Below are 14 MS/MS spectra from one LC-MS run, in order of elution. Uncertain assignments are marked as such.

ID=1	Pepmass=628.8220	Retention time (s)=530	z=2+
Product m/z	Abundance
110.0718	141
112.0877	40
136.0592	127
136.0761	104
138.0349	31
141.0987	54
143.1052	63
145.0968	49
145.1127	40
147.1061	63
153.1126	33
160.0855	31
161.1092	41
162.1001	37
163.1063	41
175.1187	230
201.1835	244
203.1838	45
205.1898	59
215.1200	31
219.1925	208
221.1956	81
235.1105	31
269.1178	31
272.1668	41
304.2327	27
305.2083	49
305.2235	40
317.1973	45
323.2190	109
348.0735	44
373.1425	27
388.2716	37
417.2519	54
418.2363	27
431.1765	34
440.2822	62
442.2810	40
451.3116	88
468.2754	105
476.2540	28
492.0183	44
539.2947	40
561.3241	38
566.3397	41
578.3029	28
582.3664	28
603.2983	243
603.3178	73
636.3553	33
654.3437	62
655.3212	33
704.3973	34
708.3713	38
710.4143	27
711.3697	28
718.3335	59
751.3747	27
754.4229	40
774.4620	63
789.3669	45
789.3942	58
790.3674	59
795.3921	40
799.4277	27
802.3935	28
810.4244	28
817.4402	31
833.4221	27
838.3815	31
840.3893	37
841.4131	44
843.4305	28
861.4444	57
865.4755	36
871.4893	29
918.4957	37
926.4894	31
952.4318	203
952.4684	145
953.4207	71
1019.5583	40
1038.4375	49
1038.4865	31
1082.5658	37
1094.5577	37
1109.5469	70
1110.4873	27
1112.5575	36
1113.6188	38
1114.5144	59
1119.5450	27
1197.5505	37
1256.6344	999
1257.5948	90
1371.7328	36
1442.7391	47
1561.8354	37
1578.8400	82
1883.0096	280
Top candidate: [iTRAQ8plex]-YADGELER, 0.90
Chemical formula: C47[13C]7H85N14[15N]O19 | Mass error: -4.5 ppm | Intensity explained: 28% | Backbone bonds with an ion: 6 of 7 | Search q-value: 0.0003 | Residues the ladder does not order: L6-E7
Peak annotations: parent 1256.63, y1 175.12, b1 468.28, immonium Y 136.08, y5 603.32, b3 654.34, a1 440.28, y6 718.33, y3 417.25, y7 789.37, immonium R-NH3 112.09, b5 840.39, b4 711.37

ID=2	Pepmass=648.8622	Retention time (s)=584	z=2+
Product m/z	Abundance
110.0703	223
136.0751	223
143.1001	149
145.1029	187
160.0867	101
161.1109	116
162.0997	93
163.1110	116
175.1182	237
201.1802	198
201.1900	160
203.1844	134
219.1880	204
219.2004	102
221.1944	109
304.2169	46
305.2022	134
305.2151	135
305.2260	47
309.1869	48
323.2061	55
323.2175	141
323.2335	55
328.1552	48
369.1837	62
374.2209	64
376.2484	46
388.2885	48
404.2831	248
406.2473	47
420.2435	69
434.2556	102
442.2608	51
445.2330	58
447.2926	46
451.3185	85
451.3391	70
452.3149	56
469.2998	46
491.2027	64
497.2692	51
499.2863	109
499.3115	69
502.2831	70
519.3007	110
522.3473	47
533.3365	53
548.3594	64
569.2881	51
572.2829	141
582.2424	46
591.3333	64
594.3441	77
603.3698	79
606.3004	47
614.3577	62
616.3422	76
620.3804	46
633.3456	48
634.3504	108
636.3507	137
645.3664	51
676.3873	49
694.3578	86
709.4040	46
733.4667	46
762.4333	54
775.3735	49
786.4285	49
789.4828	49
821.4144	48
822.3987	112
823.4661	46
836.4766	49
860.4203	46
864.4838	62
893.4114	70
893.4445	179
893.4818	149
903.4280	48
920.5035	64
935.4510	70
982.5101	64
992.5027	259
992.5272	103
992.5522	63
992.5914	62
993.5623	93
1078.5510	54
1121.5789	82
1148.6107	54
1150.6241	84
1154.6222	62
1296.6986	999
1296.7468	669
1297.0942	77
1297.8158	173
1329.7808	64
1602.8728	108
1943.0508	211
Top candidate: [iTRAQ8plex]-VAQQYVER, 0.90
Chemical formula: C50[13C]7H93N16[15N]O17 | Mass error: -3.2 ppm | Intensity explained: 12% | Backbone bonds with an ion: 5 of 7 | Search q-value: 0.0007 | Residues the ladder does not order: Q4-V6
Peak annotations: b1 404.28, y1 175.12, immonium Y 136.08, y7 893.44, y6 822.40, b6 993.56, y5 694.36, b3 603.37

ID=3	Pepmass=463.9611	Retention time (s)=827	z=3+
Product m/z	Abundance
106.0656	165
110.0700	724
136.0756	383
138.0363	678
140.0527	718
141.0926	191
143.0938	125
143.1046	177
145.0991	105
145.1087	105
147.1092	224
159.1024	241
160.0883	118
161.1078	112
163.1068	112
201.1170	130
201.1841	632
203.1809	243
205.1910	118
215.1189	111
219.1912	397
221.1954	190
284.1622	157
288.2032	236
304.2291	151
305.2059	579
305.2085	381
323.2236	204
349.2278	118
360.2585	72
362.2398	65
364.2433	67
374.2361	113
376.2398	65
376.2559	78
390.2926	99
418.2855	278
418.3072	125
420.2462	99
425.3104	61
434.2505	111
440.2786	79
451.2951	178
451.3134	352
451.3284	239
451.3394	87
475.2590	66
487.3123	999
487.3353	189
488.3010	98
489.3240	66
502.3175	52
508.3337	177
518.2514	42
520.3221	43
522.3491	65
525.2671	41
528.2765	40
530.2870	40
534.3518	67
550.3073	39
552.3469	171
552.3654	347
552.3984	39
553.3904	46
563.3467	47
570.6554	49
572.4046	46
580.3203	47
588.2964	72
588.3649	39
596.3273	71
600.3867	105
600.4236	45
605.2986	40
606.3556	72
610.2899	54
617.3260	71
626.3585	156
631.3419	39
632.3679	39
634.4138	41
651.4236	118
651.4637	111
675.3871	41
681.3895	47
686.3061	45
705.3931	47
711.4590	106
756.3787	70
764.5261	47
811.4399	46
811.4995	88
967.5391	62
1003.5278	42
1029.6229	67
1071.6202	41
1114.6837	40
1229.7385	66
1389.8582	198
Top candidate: [iTRAQ8plex]-SPHLVTK[iTRAQ8plex], 0.90
Chemical formula: C49[13C]14H108N16[15N]2O16 | Mass error: +1.0 ppm | Intensity explained: 14% | Backbone bonds with an ion: 5 of 6 | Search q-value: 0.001 | Residues the ladder does not order: S1-P2
Peak annotations: immonium H 110.07, y1 451.31, y2 552.37, y5 2+ 451.30, b3 626.36, y3 651.42, a1 364.24, y2-H2O 534.35, y4 764.53, y3-NH3 634.41

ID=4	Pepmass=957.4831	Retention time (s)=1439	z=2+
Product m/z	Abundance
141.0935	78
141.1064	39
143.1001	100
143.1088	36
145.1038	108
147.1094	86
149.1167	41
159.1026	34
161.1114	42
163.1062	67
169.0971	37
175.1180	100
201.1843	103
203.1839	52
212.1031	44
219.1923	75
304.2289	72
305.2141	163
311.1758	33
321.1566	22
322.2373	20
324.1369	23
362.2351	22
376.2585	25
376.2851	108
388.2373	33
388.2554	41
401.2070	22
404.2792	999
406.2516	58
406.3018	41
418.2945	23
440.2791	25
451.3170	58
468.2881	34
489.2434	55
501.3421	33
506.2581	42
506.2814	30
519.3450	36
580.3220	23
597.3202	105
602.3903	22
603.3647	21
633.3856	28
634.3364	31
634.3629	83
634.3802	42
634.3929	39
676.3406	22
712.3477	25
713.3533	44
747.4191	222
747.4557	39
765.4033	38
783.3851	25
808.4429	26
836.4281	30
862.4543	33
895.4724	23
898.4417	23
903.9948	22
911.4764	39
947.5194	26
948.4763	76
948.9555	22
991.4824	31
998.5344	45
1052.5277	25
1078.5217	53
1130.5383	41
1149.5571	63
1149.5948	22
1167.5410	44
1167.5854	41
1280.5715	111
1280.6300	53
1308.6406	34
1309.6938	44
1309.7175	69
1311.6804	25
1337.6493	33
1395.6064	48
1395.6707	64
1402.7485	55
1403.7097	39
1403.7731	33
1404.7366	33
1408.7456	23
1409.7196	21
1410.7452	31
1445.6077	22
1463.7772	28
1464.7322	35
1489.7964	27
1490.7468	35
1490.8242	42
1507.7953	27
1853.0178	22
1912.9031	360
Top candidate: [iTRAQ8plex]-TLDMASEDLGAPAYR, 0.99
Chemical formula: C75[13C]7H132N21[15N]O28S | Mass error: +0.5 ppm | Intensity explained: 24% | Backbone bonds with an ion: 11 of 14 | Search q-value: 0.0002 | Residues the ladder does not order: T1-L2, P12-Y14
Peak annotations: y7 747.42, whole tag 305.21, y12 1280.57, y1 175.12, b3 634.36, parent-H2O 2+ 948.48, y11 1149.56, y4-NH3 489.24, y10 1078.52, b9 1280.63, y13 1395.61, b8 1167.54, b4 765.40, b2 519.35, b10 1337.65, y8 862.45, b2-H2O 501.34, y9 991.48, y6 634.34, y4 506.28, b7 1052.53, parent-NH3 2+ 948.96, y2-NH3 321.16

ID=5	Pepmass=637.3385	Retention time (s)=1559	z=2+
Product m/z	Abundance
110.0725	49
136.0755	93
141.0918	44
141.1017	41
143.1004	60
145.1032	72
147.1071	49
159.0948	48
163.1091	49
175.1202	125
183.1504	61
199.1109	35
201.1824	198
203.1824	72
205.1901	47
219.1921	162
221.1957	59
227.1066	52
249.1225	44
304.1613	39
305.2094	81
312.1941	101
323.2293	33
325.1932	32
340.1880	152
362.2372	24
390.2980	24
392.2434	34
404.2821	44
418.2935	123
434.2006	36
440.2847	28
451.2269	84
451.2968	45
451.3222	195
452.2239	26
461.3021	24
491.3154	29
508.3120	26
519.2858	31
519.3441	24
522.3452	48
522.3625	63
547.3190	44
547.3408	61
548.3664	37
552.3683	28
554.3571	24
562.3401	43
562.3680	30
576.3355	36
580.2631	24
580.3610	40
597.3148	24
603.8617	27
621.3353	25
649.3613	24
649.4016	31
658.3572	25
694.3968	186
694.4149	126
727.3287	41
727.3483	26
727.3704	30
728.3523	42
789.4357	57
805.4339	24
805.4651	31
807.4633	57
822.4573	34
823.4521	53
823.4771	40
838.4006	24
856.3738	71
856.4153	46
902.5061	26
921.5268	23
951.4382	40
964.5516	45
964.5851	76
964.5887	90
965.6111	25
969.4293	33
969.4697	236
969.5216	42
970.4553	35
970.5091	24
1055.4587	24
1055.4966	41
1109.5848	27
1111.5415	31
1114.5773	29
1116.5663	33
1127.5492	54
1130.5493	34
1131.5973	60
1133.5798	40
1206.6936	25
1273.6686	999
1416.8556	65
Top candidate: [iTRAQ8plex]-LEFEFER, 0.90
Chemical formula: C52[13C]7H88N13[15N]O17 | Mass error: -2.6 ppm | Intensity explained: 30% | Backbone bonds with an ion: 6 of 6 | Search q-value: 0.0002 | Residues the ladder does not order: none
Peak annotations: parent 1273.67, b3 694.41, y1 175.12, b1 418.29, y3 451.23, y6 856.37, b2 547.34, b4 823.45, y2 304.16, y3-NH3 434.20, y5 727.35, b5 970.51, b4-H2O 805.43, a1 390.30, a2 519.34, y4 580.26

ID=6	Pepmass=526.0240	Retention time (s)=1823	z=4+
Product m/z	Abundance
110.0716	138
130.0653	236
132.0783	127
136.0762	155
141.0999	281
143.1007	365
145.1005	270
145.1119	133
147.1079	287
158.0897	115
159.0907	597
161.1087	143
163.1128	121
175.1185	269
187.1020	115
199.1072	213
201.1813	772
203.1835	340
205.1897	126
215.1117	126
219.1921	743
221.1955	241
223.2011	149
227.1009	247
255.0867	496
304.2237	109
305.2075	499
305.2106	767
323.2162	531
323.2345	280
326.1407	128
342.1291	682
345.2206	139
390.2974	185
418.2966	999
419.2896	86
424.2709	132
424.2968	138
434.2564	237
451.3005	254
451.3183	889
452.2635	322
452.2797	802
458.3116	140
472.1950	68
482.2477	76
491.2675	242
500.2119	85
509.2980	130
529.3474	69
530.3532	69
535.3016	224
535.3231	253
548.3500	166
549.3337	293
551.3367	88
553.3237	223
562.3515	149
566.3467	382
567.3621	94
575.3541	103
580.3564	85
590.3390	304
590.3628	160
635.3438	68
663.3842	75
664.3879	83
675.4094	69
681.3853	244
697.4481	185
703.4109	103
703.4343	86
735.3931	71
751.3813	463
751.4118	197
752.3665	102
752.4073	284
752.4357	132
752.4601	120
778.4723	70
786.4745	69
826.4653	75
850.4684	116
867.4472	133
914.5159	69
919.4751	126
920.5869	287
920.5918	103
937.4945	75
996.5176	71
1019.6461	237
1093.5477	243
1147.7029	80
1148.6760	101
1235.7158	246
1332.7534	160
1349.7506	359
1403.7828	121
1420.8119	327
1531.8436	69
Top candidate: [iTRAQ8plex]-IMSDVSAPEDWDK[iTRAQ8plex], 0.99
Chemical formula: C78[13C]14H145N21[15N]2O30S | Mass error: +0.5 ppm | Intensity explained: 27% | Backbone bonds with an ion: 10 of 12 | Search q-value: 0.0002 | Residues the ladder does not order: S3-D4, P8-E9
Peak annotations: b1 418.30, y1 451.32, whole tag 305.21, int. PED 342.13, immonium W 159.09, b4 751.38, y2 566.35, b2 549.33, y6 1093.55, a1 390.30, y4 867.45, y3 752.44, b6-H2O 919.48, b5 850.47, b6 937.49, y3-NH3 735.39

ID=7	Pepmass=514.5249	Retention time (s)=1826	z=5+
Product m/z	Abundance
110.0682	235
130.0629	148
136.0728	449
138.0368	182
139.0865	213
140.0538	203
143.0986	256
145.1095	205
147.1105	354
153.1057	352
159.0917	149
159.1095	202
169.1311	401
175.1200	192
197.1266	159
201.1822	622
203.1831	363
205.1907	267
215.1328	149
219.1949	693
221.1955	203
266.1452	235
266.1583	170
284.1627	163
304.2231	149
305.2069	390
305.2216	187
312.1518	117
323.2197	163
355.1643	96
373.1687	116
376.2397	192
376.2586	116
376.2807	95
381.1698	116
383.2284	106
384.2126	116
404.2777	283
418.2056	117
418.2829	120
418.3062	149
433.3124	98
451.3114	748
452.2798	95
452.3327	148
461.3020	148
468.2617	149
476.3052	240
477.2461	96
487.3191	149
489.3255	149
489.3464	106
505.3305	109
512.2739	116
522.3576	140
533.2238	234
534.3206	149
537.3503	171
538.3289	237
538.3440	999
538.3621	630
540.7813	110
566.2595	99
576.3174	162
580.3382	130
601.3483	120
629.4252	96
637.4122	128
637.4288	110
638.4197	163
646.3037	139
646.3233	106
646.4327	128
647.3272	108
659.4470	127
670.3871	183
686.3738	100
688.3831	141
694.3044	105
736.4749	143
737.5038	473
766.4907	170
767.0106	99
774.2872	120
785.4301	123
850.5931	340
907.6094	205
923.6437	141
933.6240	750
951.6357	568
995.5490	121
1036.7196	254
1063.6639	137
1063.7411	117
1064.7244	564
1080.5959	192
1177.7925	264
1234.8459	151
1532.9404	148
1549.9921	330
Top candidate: [iTRAQ8plex]-K[iTRAQ8plex]LTIIGTVDPVSVVSK[iTRAQ8plex], 0.99
Chemical formula: C96[13C]21H206N27[15N]3O32 | Mass error: -5.8 ppm | Intensity explained: 32% | Backbone bonds with an ion: 11 of 15 | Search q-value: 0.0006 | Residues the ladder does not order: T7-D9, P10-S12
Peak annotations: y2 538.34, b3-H2O 933.62, y1 451.31, b3 951.64, b4 1064.72, b1 737.50, whole tag 305.21, b2 850.59, b9 1549.99, b5 1177.79, a4 1036.72, b9-H2O 2+ 766.49, b6 1234.85, b9-NH3 1532.94, y4 736.47, a3 923.64, y3 637.41, b7-H2O 2+ 659.45, int. VDP 312.15, int. GTVD 373.17

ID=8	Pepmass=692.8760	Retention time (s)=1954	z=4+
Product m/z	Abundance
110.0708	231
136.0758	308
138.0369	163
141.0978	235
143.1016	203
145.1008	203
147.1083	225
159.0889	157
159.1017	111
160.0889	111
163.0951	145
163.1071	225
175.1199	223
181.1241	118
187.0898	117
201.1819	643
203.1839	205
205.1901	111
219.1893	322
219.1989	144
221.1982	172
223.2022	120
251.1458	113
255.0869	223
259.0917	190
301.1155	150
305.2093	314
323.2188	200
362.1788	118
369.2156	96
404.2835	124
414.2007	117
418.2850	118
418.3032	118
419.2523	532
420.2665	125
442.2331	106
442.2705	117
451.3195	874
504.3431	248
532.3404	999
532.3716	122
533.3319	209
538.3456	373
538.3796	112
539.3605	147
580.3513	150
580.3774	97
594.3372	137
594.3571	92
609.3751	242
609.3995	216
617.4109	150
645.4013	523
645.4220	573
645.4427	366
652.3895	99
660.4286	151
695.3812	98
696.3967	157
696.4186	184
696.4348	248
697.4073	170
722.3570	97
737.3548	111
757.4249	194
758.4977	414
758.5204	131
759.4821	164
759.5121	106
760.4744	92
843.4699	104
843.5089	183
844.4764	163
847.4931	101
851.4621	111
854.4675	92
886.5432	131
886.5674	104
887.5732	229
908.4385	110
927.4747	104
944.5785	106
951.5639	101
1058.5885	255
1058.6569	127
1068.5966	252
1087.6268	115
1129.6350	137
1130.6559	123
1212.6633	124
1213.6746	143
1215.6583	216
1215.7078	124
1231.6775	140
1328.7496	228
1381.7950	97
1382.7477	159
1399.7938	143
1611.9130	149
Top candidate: [iTRAQ8plex]-GAVLTHANFIANVAGTTMDEK[iTRAQ8plex], 0.99
Chemical formula: C107[13C]14H198N32[15N]2O37S | Mass error: -1.4 ppm | Intensity explained: 26% | Backbone bonds with an ion: 12 of 20 | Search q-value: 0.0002 | Residues the ladder does not order: G1-V3, T5-H6, A7-N8, V13-T16, T17-M18
Peak annotations: b3 532.34, y1 451.32, b4 645.42, whole tag 305.21, b8 1068.60, a3 504.34, immonium H 110.07, b10 1328.75, b9 1215.66, b12 2+ 757.42, b11-NH3 1382.75, y2 580.35, b11 1399.79, b6 2+ 442.27, y5 927.47, y3 695.38, b11-H2O 1381.80

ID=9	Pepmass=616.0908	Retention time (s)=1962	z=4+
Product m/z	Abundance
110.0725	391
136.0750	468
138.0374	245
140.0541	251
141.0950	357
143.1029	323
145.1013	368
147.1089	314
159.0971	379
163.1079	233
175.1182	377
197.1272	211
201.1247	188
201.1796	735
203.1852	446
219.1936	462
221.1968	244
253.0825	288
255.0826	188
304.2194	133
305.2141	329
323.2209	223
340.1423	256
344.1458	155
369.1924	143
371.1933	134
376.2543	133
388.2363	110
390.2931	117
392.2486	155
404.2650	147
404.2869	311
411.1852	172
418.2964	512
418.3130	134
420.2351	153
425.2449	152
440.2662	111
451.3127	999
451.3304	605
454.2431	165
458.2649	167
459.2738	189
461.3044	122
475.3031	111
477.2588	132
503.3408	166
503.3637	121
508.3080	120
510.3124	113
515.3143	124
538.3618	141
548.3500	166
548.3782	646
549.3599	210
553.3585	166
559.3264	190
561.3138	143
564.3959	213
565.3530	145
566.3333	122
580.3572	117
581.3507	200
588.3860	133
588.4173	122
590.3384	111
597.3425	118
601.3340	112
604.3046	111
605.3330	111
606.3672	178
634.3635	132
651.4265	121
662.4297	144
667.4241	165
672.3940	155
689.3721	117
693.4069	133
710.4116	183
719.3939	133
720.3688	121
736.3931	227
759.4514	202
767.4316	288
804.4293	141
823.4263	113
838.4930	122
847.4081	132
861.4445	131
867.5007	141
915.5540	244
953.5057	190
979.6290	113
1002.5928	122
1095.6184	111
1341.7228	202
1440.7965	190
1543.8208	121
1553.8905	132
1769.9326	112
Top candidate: [iTRAQ8plex]-LYEGVSTAGTAVLDEAEK[iTRAQ8plex], 0.90
Chemical formula: C94[13C]14H177N25[15N]2O37 | Mass error: +5.4 ppm | Intensity explained: 16% | Backbone bonds with an ion: 7 of 17 | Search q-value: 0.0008 | Residues the ladder does not order: V5-S6, T7-A16
Peak annotations: y1 451.31, b1 418.30, immonium Y 136.08, b4 767.43, b2 581.35, b6 953.51, b3 710.41, a2 553.36, y3-NH3 634.36, a1 390.29, y2 580.36

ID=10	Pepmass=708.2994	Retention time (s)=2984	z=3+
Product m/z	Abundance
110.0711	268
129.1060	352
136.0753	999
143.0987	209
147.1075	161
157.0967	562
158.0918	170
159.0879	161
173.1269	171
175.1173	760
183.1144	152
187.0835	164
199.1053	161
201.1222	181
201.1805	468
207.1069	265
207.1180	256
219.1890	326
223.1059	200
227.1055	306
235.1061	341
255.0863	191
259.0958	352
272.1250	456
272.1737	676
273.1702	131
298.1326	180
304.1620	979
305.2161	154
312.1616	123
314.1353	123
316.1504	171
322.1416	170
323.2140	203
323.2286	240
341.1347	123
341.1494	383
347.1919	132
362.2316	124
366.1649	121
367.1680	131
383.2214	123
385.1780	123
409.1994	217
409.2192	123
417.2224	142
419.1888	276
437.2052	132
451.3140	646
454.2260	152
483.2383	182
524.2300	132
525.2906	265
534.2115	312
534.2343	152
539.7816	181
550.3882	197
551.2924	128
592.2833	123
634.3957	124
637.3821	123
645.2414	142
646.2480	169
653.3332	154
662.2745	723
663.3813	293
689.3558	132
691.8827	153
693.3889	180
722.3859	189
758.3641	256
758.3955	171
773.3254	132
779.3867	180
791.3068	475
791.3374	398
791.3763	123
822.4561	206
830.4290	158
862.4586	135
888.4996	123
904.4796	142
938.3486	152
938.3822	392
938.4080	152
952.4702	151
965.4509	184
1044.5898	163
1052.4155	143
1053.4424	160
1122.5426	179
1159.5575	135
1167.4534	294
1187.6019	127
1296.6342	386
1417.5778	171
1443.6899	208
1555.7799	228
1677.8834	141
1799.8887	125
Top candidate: [iTRAQ8plex]-YGEEGGGERC[Carbamidomethyl]EC[Carbamidomethyl]MER, 0.60; none of these, 0.40
Peak annotations: immonium Y 136.08, y2 304.16, y1 175.12, b2 525.29, y1-NH3 158.09

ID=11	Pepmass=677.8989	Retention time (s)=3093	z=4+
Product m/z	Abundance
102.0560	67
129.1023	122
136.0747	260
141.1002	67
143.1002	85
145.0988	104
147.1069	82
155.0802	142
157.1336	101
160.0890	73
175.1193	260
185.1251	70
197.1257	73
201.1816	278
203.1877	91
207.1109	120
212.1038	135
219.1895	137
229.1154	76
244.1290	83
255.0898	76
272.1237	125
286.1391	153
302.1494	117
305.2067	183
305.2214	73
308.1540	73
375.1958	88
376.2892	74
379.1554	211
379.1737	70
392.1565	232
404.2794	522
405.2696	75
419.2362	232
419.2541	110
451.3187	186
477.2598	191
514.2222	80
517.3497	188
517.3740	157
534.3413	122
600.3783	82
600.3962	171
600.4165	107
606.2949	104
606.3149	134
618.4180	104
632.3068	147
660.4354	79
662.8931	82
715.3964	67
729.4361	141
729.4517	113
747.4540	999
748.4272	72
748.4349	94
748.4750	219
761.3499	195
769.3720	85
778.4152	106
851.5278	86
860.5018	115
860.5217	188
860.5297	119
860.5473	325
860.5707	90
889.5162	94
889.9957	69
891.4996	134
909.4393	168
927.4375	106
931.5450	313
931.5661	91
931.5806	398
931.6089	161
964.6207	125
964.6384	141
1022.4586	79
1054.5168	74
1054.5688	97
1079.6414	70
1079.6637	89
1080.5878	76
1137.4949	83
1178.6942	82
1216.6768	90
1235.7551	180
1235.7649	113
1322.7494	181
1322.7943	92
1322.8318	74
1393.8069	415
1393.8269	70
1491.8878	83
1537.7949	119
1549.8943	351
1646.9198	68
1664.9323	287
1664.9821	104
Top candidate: [iTRAQ8plex]-VLTELAIDGVASGVDIK[iTRAQ8plex]PFR, 0.99
Chemical formula: C109[13C]14H206N30[15N]2O35 | Mass error: -2.5 ppm | Intensity explained: 38% | Backbone bonds with an ion: 16 of 19 | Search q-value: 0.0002 | Residues the ladder does not order: G9-V10, G13-V14, P18-F19
Peak annotations: b4 747.45, b1 404.28, y10 1393.81, b6 931.58, y12 1549.89, b5 860.55, y13 1664.93, y1 175.12, y3 419.24, y8 1235.76, b3-H2O 600.40, b2 517.37, int. IDG 286.14, int. DGV 272.12, y5 964.62, b4-H2O 729.45, b3 618.42, y14 2+ 889.52, y9 1322.79, y4 851.53, int. SGV 244.13, a1 376.29, y6 1079.64, y13-H2O 1646.92, immonium E 102.06

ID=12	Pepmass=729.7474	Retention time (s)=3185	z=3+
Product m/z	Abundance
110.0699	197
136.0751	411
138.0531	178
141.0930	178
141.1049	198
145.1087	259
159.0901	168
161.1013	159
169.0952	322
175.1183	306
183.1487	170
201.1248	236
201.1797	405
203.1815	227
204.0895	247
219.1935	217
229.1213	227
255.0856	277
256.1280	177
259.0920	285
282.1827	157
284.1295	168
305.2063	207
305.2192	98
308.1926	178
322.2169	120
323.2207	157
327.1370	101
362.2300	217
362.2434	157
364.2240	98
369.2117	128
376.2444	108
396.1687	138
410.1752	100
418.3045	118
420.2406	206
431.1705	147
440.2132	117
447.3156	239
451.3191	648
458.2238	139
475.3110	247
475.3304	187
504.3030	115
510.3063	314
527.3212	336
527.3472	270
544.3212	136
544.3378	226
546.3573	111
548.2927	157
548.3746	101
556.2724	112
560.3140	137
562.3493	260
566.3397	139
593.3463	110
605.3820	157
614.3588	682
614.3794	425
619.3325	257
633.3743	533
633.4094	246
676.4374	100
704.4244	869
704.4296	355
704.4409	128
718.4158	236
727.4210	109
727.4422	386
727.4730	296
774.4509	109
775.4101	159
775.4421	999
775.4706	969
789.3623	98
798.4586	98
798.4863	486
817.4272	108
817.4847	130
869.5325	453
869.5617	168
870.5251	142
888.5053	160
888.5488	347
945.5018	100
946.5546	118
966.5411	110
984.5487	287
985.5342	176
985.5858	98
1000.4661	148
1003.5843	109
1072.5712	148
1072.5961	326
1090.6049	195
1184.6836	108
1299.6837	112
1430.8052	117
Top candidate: [iTRAQ8plex]-GLSAAAIDSLDAALSPALAR, 0.99
Chemical formula: C88[13C]7H163N26[15N]O31 | Mass error: -0.4 ppm | Intensity explained: 36% | Backbone bonds with an ion: 15 of 19 | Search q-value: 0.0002 | Residues the ladder does not order: P16-A19
Peak annotations: b6 775.47, b5 704.42, y6 614.36, y8 798.49, y9 869.53, y7 727.44, b7 888.55, y5 527.32, b9-H2O 1072.60, y5-NH3 510.31, y1 175.12, y10 984.55, b3 562.35, b2 475.31, a2 447.32, b3-H2O 544.34, b1 362.23, b9 1090.60, int. SPA 256.13, int. PAL 282.18, b7-H2O 870.53, int. ALSP 369.21, y13 1299.68, y10-H2O 966.54, b8 1003.58, y12 1184.68, y7 2+ 364.22

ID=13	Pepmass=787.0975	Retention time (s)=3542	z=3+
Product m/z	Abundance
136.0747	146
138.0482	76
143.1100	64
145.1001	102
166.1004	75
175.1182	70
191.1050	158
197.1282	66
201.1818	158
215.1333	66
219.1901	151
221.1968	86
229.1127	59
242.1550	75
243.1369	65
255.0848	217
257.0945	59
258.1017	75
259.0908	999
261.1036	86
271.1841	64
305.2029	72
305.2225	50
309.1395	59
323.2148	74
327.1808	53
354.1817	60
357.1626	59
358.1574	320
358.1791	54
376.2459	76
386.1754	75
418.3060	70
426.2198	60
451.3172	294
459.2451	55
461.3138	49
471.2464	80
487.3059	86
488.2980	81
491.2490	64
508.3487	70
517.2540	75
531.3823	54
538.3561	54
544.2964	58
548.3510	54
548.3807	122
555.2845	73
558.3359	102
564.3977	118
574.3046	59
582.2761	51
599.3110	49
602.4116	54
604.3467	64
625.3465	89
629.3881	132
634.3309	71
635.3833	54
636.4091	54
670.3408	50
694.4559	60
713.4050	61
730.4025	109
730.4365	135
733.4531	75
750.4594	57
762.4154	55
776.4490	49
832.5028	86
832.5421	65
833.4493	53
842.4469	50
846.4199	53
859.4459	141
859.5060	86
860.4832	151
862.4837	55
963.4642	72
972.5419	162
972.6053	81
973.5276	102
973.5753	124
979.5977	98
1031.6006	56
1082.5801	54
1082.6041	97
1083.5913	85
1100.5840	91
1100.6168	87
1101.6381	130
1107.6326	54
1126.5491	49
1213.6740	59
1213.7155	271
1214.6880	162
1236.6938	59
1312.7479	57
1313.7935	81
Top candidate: [iTRAQ8plex]-AILMVFQELEMDSPK[iTRAQ8plex], 0.90
Chemical formula: C92[13C]14H175N23[15N]2O30S2 | Mass error: -3.5 ppm | Intensity explained: 9% | Backbone bonds with an ion: 9 of 14 | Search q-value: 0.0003 | Residues the ladder does not order: L9-S13
Peak annotations: y1 451.32, y2 548.38, b6 979.60, b1 376.25, b4 733.45, b5 832.54, b8 1236.69, b3 602.41, b7 1107.63

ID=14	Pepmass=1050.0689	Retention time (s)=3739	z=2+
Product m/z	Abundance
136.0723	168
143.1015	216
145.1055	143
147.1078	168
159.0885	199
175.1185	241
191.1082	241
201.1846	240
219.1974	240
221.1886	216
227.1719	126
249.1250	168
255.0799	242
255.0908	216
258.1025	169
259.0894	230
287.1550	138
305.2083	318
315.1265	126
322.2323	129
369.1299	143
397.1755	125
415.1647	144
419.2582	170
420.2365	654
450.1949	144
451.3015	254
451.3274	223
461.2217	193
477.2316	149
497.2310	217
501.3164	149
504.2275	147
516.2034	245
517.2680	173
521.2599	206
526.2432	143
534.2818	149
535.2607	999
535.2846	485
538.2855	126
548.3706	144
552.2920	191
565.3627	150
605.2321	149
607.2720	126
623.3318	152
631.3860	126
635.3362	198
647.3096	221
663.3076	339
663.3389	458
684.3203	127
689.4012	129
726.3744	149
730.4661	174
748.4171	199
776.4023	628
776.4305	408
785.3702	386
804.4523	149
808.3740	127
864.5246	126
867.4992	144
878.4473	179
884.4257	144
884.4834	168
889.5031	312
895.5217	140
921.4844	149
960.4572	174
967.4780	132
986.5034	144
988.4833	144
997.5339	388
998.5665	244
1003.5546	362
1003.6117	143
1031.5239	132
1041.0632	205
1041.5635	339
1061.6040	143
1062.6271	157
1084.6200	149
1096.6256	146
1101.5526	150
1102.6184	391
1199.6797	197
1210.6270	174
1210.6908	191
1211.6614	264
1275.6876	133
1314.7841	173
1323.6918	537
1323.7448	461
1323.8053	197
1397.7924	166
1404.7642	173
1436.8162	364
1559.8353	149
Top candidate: [iTRAQ8plex]-DDQILNVLVTYTASSR, 0.99
Chemical formula: C84[13C]7H151N24[15N]O31 | Mass error: +0.9 ppm | Intensity explained: 32% | Backbone bonds with an ion: 11 of 15 | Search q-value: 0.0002 | Residues the ladder does not order: L8-V9, T12-S15
Peak annotations: b2 535.26, b1 420.24, b4 776.40, y12 1323.74, b7 1102.62, y9 997.53, y7 785.37, y13 1436.82, b6 1003.55, parent-NH3 2+ 1041.56, whole tag 305.21, b5 889.50, y1 175.12, y5 521.26, parent-H2O 2+ 1041.06, a3 635.34, y11 1210.63, b10-H2O 1397.79, b6-NH3 986.50, y6 684.32

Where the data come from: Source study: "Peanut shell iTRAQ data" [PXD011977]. Biological source: Arachis hypogaea. Proteomic identification and quantitation of peanut shells under different treatment conditions. Samples were iTRAQ-labelled, pooled into two multiplexed sets, and each set was separated into high-pH reversed-phase fractions analysed by LC-MS/MS. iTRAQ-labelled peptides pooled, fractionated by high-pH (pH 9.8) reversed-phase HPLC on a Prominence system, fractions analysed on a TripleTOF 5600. Digestion enzyme: trypsin. The mass spectrometer was TripleTOF 5600.